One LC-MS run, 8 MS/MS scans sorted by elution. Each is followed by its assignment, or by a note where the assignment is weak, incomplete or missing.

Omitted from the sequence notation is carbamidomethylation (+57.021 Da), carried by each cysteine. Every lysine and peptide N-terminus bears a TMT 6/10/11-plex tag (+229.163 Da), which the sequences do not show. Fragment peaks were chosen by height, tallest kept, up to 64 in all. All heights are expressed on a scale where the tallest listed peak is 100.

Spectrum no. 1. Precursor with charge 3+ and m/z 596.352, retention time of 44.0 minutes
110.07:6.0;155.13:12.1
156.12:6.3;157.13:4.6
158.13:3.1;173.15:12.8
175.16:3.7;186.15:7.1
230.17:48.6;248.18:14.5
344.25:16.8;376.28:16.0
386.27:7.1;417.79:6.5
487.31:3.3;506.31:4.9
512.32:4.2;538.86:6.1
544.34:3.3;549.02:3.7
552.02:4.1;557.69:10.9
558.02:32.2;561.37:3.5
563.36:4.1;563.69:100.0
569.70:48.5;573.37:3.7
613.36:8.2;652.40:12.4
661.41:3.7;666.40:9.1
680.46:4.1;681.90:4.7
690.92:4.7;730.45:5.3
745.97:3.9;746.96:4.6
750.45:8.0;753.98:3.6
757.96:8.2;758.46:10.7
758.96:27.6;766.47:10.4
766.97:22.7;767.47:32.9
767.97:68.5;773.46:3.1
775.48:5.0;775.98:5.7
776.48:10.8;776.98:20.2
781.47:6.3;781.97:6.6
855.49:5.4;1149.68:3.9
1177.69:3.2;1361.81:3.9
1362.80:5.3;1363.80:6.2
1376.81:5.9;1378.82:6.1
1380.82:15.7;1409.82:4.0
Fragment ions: y1 +K 376.28; y3^2+ +TK 417.79; y5^2+ +LE 538.86; b1 +R 386.27; b3 +SA 544.34; y6-H3PO4^2+ 573.37; y8-H3PO4^2+ 652.40; b4-H3PO4 613.36; b6-H3PO4 855.49; parent-H3PO4^3+ 563.69; intact tag 230.17
Interpretation: RSAS(+79.97)LETKK
Estimated confidence: 0.98
Could also be: n/a

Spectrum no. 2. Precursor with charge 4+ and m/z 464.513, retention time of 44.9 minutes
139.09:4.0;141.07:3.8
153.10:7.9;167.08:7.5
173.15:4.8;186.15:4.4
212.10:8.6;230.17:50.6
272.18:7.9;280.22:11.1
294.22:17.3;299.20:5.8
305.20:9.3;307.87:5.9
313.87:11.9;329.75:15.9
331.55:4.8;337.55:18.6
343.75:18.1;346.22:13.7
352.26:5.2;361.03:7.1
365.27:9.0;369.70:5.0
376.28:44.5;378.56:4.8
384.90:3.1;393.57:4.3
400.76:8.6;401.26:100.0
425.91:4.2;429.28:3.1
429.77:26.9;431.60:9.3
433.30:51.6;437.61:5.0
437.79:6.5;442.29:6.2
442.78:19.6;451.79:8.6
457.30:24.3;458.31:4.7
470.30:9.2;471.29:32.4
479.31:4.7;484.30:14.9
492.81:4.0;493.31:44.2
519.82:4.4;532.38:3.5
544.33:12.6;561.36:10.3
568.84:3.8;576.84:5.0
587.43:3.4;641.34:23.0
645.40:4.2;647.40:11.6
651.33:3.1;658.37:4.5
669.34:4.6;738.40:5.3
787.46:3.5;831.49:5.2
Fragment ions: y1 +K 376.28; y2 +G 433.30; y3 +Q 561.36; b1 +K 587.43; b1^2+ 294.22; b2^2+ +V 343.75; b3^2+ +D 401.26; b4^2+ +T 451.79; y3-NH3 544.33; y4-NH3 658.37; b4-H2O^2+ 442.78; b5-H3PO4^2+ 493.31; int PN 212.10; intact tag 230.17
Interpretation: KVDTT(+79.97)PNQGK
Estimated confidence: 0.70
Could also be: KVDT(+79.97)TPNQGK - 0.30

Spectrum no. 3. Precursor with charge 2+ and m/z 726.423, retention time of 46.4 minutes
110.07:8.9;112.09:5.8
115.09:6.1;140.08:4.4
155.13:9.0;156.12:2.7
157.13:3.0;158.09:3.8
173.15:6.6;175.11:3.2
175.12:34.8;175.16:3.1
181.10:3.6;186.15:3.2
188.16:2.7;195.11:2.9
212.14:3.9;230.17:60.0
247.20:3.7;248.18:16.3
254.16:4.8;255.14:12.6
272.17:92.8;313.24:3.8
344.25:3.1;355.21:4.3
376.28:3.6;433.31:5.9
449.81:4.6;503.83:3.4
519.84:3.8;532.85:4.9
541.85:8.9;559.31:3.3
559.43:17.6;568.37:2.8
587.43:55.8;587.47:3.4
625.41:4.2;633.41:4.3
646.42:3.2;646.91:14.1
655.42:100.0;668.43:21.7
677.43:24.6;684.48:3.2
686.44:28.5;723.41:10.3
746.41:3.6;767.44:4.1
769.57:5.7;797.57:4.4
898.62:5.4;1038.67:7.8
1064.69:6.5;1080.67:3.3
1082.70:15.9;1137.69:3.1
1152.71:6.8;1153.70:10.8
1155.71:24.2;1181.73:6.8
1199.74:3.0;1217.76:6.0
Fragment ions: y1 +R 175.12; y2 +P 272.17; b1 +K 587.43; b2 +P 684.48; b3 +L 797.57; b4 +T 898.62; b4^2+ 449.81; y1-NH3 158.09; y2-H2O 254.16; y2-NH3 255.14; y3-H3PO4 355.21; y7-H3PO4 767.44; b6-H3PO4 1082.70; b6-H3PO4^2+ 541.85; a1 559.43; a3 769.57; parent-H3PO4^2+ 677.43; immonium R-NH3 112.09; intact tag 230.17
Interpretation: KPLTTT(+79.97)PR
Estimated confidence: 0.98
Could also be: n/a

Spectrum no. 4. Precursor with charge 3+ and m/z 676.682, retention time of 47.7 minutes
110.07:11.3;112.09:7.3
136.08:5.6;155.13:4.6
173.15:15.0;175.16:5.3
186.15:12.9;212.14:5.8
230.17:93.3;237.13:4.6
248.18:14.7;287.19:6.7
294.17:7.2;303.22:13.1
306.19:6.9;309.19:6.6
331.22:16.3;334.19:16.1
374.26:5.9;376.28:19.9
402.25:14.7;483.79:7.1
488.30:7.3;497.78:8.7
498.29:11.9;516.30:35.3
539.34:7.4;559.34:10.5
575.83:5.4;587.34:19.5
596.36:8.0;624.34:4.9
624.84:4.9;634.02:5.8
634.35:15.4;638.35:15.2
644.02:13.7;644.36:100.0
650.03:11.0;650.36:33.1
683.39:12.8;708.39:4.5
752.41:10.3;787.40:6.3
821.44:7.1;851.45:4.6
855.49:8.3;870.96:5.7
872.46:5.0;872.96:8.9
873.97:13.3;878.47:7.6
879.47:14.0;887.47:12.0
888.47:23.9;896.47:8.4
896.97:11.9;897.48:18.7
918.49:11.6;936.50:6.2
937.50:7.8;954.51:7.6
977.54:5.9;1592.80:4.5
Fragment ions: y1 +K 376.28; y2 +Y 539.34; y3 +G 596.36; y4 +S 683.39; b1 +T 331.22; b2 +A 402.25; b3 +N 516.30; b4 +A 587.34; b5 +G 644.36; b8^2+ +PPR 497.78; y5-H3PO4 752.41; y7-H3PO4 936.50; b3-H2O 498.29; b7-NH3 821.44; b8-NH3 977.54; b11-H3PO4^2+ 624.34; a1 303.22; a2 374.26; a3 488.30; a4 559.34; parent-H3PO4^3+ 644.02; immonium R-NH3 112.09; immonium Y 136.08; intact tag 230.17; b11-H3PO4^2+ iso1 624.84
Interpretation: TANAGPPRPSS(+79.97)SGYK
Estimated confidence: 0.85
Could also be: TANAGPPRPS(+79.97)SSGYK - 0.15

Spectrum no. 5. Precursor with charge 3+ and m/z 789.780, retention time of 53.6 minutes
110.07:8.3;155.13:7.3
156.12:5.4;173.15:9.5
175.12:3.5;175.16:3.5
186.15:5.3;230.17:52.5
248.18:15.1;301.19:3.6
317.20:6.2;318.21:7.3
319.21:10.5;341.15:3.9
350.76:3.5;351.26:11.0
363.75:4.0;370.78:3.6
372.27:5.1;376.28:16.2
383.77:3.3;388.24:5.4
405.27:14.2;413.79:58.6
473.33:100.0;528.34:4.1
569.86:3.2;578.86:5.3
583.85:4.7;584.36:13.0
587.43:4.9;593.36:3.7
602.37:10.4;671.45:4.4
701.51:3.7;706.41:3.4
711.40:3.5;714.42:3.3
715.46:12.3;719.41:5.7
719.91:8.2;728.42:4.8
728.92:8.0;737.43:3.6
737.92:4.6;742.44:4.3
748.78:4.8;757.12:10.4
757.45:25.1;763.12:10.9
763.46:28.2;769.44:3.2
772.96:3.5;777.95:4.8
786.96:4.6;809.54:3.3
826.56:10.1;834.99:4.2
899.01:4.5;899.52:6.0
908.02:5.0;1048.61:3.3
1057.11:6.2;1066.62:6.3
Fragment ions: y1 +K 376.28; y2 +P 473.33; y3 +E 602.37; y4 +L 715.46; b1 +K 587.43; b2^2+ +R 372.27; y3-H2O 584.36; b2-NH3^2+ 363.75; b3-H3PO4 826.56; b3-H3PO4^2+ 413.79; b6-H3PO4^2+ 583.85; b9-H3PO4^2+ 728.42; b10-H3PO4^2+ 777.95; b12-H3PO4^2+ 899.01; parent-H3PO4^3+ 757.12; int PNE 341.15; intact tag 230.17; b9-H3PO4^2+ iso1 728.92; parent-H3PO4^3+ iso1 757.45; b12-H3PO4^2+ iso1 899.52
Interpretation: KRT(+79.97)PNETTSVLEPK
Estimated confidence: 0.95
Could also be: n/a

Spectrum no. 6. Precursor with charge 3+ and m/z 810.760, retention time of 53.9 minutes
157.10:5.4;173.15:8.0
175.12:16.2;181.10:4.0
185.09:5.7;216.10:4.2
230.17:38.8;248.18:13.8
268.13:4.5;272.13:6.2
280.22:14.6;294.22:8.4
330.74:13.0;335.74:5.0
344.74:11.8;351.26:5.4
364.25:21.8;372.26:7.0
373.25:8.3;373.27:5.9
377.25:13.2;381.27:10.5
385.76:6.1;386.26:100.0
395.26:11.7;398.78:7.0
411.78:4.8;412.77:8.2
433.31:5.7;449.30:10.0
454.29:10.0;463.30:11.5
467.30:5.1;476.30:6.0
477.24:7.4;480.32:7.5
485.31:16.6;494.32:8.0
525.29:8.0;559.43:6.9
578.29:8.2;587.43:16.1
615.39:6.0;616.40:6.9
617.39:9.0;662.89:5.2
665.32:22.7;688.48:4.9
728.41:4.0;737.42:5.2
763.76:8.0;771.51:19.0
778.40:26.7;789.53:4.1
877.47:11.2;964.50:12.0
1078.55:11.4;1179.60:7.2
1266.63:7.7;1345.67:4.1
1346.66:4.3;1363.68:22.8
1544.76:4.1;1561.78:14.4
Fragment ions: y1 +R 175.12; y4 +STN 477.24; y5 +T 578.29; y6 +S 665.32; y7 +L 778.40; y8 +V 877.47; y9 +S 964.50; y10 +N 1078.55; y11 +T 1179.60; y12 +S 1266.63; y13 +P 1363.68; y15 +PT 1561.78; b1 +K 587.43; b1^2+ 294.22; b2 +T 688.48; b2^2+ 344.74; y2-NH3 272.13; y13-H2O 1345.67; y13-NH3 1346.66; y15-NH3 1544.76; b2-H2O^2+ 335.74; b3-H3PO4 771.51; b3-H3PO4^2+ 386.26; b5-H3PO4^2+ 485.31; b5-H2O^2+ 525.29; b10-H3PO4^2+ 728.41; a1 559.43; int PS-CO 157.10; int PS 185.09; int TN 216.10; intact tag 230.17
Interpretation: KTT(+79.97)PTPSTNSVLSTSTNR
Estimated confidence: 0.55
Could also be: KTTPT(+79.97)PSTNSVLSTSTNR - 0.45

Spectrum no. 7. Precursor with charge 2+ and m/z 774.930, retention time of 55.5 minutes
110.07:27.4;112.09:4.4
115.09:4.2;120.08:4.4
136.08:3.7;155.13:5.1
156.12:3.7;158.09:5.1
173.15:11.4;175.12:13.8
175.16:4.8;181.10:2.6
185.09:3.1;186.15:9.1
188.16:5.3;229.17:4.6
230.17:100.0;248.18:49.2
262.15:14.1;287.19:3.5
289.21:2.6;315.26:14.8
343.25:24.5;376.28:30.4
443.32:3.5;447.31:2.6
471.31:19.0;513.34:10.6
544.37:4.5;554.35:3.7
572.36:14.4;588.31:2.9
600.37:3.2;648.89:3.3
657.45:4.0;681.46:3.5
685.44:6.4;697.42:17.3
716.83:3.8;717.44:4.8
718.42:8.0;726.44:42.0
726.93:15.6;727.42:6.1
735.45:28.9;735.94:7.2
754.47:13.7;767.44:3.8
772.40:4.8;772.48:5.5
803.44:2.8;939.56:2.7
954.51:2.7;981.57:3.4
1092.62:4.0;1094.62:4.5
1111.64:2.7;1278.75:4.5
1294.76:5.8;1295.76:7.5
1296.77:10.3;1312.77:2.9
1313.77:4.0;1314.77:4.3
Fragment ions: y1 +K 376.28; y2 +H 513.34; y3 +S 600.37; y4 +P 697.42; b1 +L 343.25; b2 +Q 471.31; b3 +T 572.36; b4 +L 685.44; b3-H2O 554.35; b5-H3PO4 754.47; a1 315.26; a2 443.32; a3 544.37; a4 657.45; immonium H 110.07; intact tag 230.17
Interpretation: LQTLS(+79.97)PSHK
Estimated confidence: 0.99
Could also be: n/a

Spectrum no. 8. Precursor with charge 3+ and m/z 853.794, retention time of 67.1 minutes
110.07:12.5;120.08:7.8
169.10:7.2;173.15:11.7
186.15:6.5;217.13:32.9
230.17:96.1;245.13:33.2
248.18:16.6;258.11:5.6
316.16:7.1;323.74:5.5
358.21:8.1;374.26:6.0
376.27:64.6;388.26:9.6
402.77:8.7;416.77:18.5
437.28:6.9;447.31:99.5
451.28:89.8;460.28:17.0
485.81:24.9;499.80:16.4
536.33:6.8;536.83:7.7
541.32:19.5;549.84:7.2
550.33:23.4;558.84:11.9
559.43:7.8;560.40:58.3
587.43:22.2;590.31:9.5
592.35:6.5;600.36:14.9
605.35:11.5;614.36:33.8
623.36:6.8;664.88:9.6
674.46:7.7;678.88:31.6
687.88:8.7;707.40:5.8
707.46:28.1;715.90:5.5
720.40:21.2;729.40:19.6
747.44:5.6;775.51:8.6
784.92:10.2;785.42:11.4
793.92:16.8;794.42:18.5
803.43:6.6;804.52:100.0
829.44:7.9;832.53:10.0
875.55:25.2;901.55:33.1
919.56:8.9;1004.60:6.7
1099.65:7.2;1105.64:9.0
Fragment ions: y1 +K 376.27; y2 +A 447.31; y3 +I 560.40; y4 +F 707.46; y5 +P 804.52; y6 +A 875.55; b1 +K 587.43; b2 +S 674.46; b3 +T 775.51; b3^2+ 388.26; b4 +G 832.53; b4^2+ 416.77; b5 +S 919.56; b5^2+ 460.28; b8^2+ +PTQ 623.36; b9^2+ +E 687.88; b5-H2O 901.55; b5-H2O^2+ 451.28; b6-H2O^2+ 499.80; b7-H2O 1099.65; b7-H2O^2+ 550.33; b8-H2O^2+ 614.36; b9-H2O^2+ 678.88; b10-H3PO4^2+ 729.40; a1 559.43; int AP 169.10; int PF-CO 217.13; int PF 245.13; int QE 258.11; int APF 316.16; int PFI 358.21; immonium F 120.08; intact tag 230.17
Interpretation: KSTGSPTQET(+79.97)QAPFIAK isolated at M+1
Estimated confidence: 0.90
Could also be: n/a

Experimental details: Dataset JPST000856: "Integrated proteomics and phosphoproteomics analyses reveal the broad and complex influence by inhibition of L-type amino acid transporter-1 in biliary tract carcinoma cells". The sample derives from Homo sapiens. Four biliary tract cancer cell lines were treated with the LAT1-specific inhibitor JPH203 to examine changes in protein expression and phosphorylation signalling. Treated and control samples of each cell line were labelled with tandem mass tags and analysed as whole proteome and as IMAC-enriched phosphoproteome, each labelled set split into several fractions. Enzyme: trypsin. The peptides were measured on Q Exactive.